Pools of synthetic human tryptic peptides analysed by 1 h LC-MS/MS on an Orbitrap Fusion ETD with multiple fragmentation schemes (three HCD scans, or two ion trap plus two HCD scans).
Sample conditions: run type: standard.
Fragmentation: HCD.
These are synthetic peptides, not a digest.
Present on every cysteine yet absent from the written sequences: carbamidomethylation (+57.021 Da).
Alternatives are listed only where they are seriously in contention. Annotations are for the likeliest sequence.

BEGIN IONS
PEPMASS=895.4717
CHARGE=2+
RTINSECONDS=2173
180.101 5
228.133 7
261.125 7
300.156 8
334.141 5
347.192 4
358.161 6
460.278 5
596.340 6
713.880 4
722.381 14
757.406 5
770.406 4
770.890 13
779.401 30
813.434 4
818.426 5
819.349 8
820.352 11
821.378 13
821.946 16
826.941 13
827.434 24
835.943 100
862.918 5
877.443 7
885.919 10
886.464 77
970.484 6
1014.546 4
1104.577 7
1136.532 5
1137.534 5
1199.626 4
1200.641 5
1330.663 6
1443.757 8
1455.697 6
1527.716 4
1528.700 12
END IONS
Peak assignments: 228.133 -> internal-LN, 347.192 -> y(3)+, 358.161 -> b(3)+, 460.278 -> y(4)+, 722.381 -> b(13)++, 757.406 -> b(7)+, 770.406 -> b(14)-H2O++, 770.890 -> b(14)-NH3++, 779.401 -> b(14)++, 821.946 -> y(15)-H2O++, 826.941 -> b(15)-H2O++, 827.434 -> b(15)-NH3++, 835.943 -> b(15)++, 886.464 -> b(8)+, 1014.546 -> b(9)+, 1104.577 -> y(10)+, 1199.626 -> b(11)+, 1330.663 -> b(12)+, 1443.757 -> b(13)+
Rank 1: EVELSKAEKNAMLNIT (near certain, 99%)
Chemical formula: C76H132N20O27S
Error: -0.2 ppm
Share of listed intensity explained: 71%
Cleavages seen: 10 of 15